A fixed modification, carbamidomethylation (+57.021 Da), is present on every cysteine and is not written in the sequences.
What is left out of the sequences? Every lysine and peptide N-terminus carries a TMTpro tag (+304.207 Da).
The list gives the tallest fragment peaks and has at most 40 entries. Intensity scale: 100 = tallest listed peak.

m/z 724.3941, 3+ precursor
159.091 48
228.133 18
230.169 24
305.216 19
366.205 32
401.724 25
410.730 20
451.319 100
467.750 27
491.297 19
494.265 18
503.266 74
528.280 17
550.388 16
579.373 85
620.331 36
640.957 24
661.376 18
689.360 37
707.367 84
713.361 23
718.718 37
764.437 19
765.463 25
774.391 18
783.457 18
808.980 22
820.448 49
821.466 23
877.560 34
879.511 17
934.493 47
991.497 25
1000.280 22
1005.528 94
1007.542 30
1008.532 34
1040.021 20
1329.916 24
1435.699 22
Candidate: WESLNAVTSNWQK (secure, 99%)
Elemental formula: C86[13C]14H153N21[15N]4O28; Monoisotopic mass: 2170.1668 Da; Mass error: -2.9 ppm; Explained intensity: 53%; Bond coverage: 10 of 12; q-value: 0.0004; Protein: Utrophin (UTRN, P46939); Residues: 2672-2684; Taxon: Homo sapiens
Peak labels:
y1: 451.319
y2: 579.373
y3: 765.463
y4: 879.511
b1: 491.297
b2: 620.331
b3: 707.367
b4: 820.448
b5: 934.493
b6: 1005.528
b3-H2O: 689.360
precursor-NH3 3+: 718.718
internal LN: 228.133
immonium W: 159.091
cleaved tag: 305.216

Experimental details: Organism of origin: Homo sapiens. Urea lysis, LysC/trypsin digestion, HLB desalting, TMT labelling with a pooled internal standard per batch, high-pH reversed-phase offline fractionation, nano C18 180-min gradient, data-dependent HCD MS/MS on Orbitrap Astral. The sample: run type: fraction series; material: spinal cord tissue; extract: high-pH reversed-phase peptide fraction; fraction: 23. The peptides result from digestion with trypsin. MS2 spectra: HCD, acquired on Orbitrap Astral.